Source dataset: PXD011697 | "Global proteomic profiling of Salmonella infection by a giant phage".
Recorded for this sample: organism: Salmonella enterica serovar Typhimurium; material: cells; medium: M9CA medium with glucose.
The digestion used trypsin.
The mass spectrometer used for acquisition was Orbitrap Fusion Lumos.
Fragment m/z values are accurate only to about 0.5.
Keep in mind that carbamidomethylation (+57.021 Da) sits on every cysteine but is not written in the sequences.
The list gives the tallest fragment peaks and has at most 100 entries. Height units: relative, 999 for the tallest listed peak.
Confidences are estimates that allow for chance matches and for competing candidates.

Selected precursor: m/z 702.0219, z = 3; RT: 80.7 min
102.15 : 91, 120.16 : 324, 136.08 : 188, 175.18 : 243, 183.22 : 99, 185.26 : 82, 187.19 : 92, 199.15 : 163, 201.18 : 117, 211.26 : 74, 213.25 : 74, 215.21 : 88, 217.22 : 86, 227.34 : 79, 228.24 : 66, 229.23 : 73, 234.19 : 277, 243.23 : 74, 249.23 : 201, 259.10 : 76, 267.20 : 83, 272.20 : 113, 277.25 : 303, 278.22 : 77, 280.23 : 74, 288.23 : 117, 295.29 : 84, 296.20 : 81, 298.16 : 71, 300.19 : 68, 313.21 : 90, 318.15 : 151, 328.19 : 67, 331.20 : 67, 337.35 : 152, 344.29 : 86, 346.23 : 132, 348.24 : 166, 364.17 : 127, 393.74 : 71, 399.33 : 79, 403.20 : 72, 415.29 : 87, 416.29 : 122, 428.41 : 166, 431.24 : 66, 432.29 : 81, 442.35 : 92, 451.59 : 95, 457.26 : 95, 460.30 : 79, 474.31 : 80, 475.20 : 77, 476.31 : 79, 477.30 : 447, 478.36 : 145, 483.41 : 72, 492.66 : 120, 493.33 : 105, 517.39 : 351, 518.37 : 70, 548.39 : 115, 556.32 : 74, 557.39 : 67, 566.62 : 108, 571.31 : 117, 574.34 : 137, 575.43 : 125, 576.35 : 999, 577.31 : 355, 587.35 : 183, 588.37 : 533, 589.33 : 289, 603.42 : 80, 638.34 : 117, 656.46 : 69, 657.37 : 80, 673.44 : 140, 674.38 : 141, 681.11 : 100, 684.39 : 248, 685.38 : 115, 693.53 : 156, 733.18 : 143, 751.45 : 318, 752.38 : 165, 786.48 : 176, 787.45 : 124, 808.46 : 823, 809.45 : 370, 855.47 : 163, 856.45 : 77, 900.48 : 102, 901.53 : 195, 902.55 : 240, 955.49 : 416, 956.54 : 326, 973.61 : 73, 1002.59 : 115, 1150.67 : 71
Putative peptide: (+26)-IHAEVPLSEM(ox)FGYATQLR, probability 85%; something else, probability 15%
PTMs: an acetaldehyde adduct on the N-terminus and oxidation on M10 | Calculated monoisotopic mass: 2103.0459 Da | Mass error: -1.0 ppm | Matched intensity: 50% | Measured neutral mass: 2103.044 Da
Fragment matches: 120.16 (imm F); 136.08 (imm Y); 175.18 (y1); 249.23 (a2); 277.25 (b2); 288.23 (y2); 337.35 (b6^2+); 348.24 (b3); 393.74 (b7^2+); 399.33 (y3-17); 416.29 (y3); 477.30 (b4); 478.36 (b4 isotope); 517.39 (y4); 518.37 (y4 isotope); 548.39 (a5); 571.31 (y5-17); 576.35 (b5); 577.31 (b5 isotope); 588.37 (y5); 673.44 (b6); 751.45 (y6); 752.38 (y6 isotope); 786.48 (b7); 808.46 (y7); 809.45 (y7 isotope); 855.47 (b8-18); 856.45 (b8-18 isotope); 955.49 (y8); 1002.59 (b9)